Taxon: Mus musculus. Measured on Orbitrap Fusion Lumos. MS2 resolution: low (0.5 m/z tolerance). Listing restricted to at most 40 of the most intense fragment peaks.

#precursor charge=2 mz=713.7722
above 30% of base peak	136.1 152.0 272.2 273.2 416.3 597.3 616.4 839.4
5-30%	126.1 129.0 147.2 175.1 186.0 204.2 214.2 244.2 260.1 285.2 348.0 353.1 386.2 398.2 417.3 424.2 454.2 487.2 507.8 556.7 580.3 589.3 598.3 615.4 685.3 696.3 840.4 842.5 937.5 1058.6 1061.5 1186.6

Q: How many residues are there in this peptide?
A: 14 residues long.

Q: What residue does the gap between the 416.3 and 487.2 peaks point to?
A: Measured gap 70.9 versus residue mass 71.0: a match to alanine (A).

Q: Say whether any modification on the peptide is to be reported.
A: Yes. Present: phosphorylation on S8.

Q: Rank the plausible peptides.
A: SGDETPGS(+79.97)EAPGDK - 95%

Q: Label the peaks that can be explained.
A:
147.2,y1
244.2,y2-H2O
260.1,b3
398.2,y4-H2O
416.3,y4
417.3,y4 iso1
487.2,y5
616.4,y6
685.3,y7-H3PO4
839.4,y9-H3PO4
840.4,y8
842.5,b9-H3PO4
937.5,y9